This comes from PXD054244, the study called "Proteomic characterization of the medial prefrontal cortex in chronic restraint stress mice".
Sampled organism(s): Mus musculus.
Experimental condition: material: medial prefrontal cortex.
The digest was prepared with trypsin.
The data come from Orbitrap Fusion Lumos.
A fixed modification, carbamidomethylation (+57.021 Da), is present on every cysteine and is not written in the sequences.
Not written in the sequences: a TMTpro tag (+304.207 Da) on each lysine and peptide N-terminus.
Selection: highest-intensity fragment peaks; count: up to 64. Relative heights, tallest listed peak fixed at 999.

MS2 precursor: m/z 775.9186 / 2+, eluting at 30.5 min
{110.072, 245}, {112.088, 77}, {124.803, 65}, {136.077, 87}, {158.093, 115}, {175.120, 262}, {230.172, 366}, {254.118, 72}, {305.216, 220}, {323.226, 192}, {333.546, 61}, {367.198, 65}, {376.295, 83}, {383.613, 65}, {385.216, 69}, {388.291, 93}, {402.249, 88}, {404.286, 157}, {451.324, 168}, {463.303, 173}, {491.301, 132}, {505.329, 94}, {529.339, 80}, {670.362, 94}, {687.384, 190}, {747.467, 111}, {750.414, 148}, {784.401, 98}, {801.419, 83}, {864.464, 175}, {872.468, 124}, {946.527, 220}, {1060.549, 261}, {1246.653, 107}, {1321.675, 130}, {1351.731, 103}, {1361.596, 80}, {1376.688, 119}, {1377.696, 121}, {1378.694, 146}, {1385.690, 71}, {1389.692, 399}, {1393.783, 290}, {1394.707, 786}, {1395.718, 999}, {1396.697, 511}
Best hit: WSTANPSTVAGR (confidence 0.99)
Modifications: only the fixed ones
Theoretical neutral mass: 1549.8173 Da
Matched intensity: 27%
Cleavages seen: 6 of 11
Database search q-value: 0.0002
Protein match: CLIP-associating protein 2 (Clasp2, Q8BRT1)
Neutral mass: 1549.823 Da
Matched peaks:
imm R-NH3	112.088
y1-NH3	158.093
y1	175.120
whole tag	305.216
y4-NH3	385.216
y4	402.249
a1	463.303
b1	491.301
y7-NH3	670.362
y7	687.384
b4	750.414
y8-NH3	784.401
y8	801.419
b5	864.464
y9	872.468
y11	1060.549